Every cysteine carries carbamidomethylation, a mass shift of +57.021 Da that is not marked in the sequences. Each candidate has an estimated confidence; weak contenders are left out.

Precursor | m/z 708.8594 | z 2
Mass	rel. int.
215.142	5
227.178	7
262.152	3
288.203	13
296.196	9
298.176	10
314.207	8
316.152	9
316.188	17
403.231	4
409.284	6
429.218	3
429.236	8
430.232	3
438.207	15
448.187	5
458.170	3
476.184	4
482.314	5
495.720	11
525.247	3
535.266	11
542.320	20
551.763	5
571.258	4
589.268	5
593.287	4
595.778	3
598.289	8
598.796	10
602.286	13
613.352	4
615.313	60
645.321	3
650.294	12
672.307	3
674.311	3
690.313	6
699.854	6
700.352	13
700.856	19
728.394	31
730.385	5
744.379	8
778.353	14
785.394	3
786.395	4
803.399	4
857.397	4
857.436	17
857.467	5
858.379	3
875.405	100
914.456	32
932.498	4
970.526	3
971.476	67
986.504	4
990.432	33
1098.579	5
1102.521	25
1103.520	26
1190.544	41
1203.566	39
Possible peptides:
1. IISLDPQDCLSR (99%)
Elemental formula: C59H101N17O21S
Calculated mass: 1415.7079 Da
Precursor mass error: -2.6 ppm
Backbone bonds with an ion: 8 of 11
Precursor neutral mass: 1415.704 Da
Order not shown by the fragments: C9-L10, S11-R12
Peak annotations: {"y_2": 262.152, "y_4": 535.266, "y_5": 650.294, "y_6": 778.353, "y_7": 875.405, "y_7^2+": 438.207, "y_8": 990.432, "y_8^2+": 495.720, "y_9": 1103.520, "y_10": 1190.544, "y_10^2+": 595.778, "b_2": 227.178, "b_3": 314.207, "b_5": 542.320, "y_7-H2O": 857.397, "y_7-NH3": 858.379, "b_3-H2O": 296.196, "b_4-H2O": 409.284, "prec-H2O^2+": 699.854, "prec-NH3^2+": 700.352, "int. SLD": 316.152, "int. ISLD": 429.236, "int. DCLS": 476.184, "prec-NH3^2+ 13C": 700.856}

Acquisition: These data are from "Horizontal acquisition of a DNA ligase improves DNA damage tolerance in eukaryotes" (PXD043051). Sample: Adineta vaga. Recorded for this sample: material: whole animal soluble protein extract. The protease here was trypsin. Tandem mass spectra were obtained on timsTOF Pro.